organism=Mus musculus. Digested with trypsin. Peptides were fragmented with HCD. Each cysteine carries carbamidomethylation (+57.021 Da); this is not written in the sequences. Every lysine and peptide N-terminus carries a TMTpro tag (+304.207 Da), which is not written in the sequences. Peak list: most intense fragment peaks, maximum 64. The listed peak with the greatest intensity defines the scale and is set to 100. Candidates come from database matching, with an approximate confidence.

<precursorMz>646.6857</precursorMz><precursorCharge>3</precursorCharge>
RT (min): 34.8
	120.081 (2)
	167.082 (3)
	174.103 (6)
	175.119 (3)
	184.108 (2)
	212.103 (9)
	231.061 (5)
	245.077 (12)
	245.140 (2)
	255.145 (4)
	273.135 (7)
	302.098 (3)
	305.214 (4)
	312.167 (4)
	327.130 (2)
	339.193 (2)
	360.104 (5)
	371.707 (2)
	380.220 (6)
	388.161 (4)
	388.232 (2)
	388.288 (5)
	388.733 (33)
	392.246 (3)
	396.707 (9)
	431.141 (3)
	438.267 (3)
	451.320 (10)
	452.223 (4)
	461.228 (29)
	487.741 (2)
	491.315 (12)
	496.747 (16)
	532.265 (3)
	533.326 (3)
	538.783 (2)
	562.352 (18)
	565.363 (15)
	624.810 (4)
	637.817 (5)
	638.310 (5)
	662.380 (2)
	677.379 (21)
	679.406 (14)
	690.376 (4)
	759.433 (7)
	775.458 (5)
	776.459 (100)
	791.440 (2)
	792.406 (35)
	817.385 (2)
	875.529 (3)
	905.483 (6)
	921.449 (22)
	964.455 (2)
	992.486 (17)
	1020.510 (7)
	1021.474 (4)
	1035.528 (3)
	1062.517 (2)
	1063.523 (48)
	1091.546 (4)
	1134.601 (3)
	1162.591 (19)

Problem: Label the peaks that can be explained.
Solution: 184.108 (int. PN-CO), 212.103 (int. PN), 231.061 (int. DD), 245.077 (int. DE), 302.098 (int. ADD), 305.214 (whole tag), 360.104 (int. DDE), 380.220 (y(4)-NH3^2), 388.733 (y(4)^2), 392.246 (b(1)), 431.141 (int. ADDE), 438.267 (y(5)^2), 451.320 (y(1)), 491.315 (b(2)), 562.352 (b(3)), 565.363 (y(2)), 662.380 (y(3)-NH3), 677.379 (b(4)), 679.406 (y(3)), 759.433 (y(4)-NH3), 776.459 (y(4)), 792.406 (b(5)), 875.529 (y(5)), 921.449 (b(6)), 992.486 (b(7)), 1035.528 (a(8)), 1063.523 (b(8)), 1134.601 (a(9)), 1162.591 (b(9))

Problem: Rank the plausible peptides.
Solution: SVADDEAAVPNNK
Chance of being right: 99%

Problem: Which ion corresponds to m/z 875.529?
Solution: The peak at m/z 875.529 is assigned to y(5), which represents the last 5 residues (VPNNK), charge 1+.

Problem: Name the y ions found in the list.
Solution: y1, y2, y3, y4 and y5.

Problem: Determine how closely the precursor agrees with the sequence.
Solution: The calculated m/z comes out at 646.6856, for an error of +0.1 ppm.